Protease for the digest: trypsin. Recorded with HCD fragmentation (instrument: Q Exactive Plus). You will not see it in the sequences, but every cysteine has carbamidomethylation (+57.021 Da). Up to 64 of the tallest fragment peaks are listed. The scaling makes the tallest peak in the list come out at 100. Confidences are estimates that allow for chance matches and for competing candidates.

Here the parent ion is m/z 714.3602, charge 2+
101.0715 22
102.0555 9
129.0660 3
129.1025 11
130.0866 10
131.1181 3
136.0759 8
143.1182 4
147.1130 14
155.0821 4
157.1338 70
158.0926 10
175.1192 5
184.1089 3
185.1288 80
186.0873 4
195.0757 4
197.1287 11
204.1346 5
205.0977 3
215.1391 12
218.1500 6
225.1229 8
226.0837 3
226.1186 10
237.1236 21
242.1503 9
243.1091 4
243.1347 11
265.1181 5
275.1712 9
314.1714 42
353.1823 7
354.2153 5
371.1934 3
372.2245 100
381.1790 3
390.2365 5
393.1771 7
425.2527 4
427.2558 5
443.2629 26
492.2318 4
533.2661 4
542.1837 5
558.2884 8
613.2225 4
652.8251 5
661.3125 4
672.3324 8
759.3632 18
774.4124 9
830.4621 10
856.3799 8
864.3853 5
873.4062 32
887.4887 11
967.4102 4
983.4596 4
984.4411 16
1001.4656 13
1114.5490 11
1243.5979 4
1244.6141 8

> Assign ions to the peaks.
147.1130 -> y1 +K | 218.1500 -> y2 +A | 275.1712 -> y3 +G | 372.2245 -> y4 +P | 443.2629 -> y5 +A | 558.2884 -> y6 +D | 672.3324 -> y7 +N | 759.3632 -> y8 +S | 873.4062 -> y9 +N | 1001.4656 -> y10 +Q | 1114.5490 -> y11 +L | 1243.5979 -> y12 +E | 185.1288 -> b2 +AL | 314.1714 -> b3 +E | 427.2558 -> b4 +L | 129.1025 -> y1-18 | 130.0866 -> y1-17 | 354.2153 -> y4-18 | 856.3799 -> y9-17 | 983.4596 -> y10-18 | 984.4411 -> y10-17 | 492.2318 -> y10-18(2+) | 157.1338 -> a2 | 129.0660 -> internal-GA | 155.0821 -> internal-PG | 215.1391 -> internal-LE-28 | 225.1229 -> internal-LE-18 | 226.1186 -> internal-APG | 242.1503 -> internal-LQ | 243.1091 -> internal-QN | 243.1347 -> internal-LE | 353.1823 -> internal-ELQ-18 | 371.1934 -> internal-ELQ | 101.0715 -> imm(Q) | 102.0555 -> imm(E)

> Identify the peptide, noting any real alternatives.
1) ALELQNSNDAPGAK | almost certain, 99%

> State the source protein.
protein O-GlcNAc transferase (A1507_07435, A0A177NP95, Methylomonas koyamae), residues 825 to 838; it is shared, with other genes numbering 1.

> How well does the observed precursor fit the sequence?
The calculated m/z comes out at 714.3599, for an error of +0.4 ppm.